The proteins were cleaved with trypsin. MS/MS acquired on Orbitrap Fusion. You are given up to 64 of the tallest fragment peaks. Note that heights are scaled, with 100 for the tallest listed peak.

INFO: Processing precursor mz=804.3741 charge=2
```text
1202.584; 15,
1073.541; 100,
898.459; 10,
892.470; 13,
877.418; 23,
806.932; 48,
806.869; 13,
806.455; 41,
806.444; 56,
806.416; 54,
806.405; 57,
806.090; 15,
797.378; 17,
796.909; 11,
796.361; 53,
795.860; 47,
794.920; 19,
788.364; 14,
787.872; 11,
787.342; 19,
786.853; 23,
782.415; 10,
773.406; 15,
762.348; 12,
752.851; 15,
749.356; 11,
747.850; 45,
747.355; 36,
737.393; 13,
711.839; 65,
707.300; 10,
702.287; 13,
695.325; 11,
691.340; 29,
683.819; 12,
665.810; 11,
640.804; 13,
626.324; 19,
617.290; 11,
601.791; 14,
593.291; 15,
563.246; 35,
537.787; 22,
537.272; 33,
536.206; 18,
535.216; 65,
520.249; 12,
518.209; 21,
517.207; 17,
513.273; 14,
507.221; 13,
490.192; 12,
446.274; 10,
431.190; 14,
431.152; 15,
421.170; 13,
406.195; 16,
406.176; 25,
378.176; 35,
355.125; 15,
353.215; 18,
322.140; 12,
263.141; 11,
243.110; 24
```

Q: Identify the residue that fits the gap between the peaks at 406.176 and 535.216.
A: That is a gap of 129.040, so it matches glutamate (E) (residue mass 129.043).

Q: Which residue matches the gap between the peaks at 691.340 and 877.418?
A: Observed difference: 186.078. Matching residue: tryptophan (W). Residue mass: 186.079.

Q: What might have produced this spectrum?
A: NAGYEPVWKDWDK, very high

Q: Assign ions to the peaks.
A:
mz,ion
1073.541,y8
535.216,b5
711.839,y11^2
796.361,prec-NH3^2 M+1
795.860,prec-NH3^2
747.850,y12^2 M+1
747.355,y12^2
378.176,a4
563.246,y4
537.272,y8^2
691.340,y5
406.176,b4
243.110,b3
877.418,y6
517.207,b5-H2O
593.291,y9-NH3^2
1202.584,y9
431.190,y3-NH3
601.791,y9^2
421.170,int(AGYE)
507.221,a5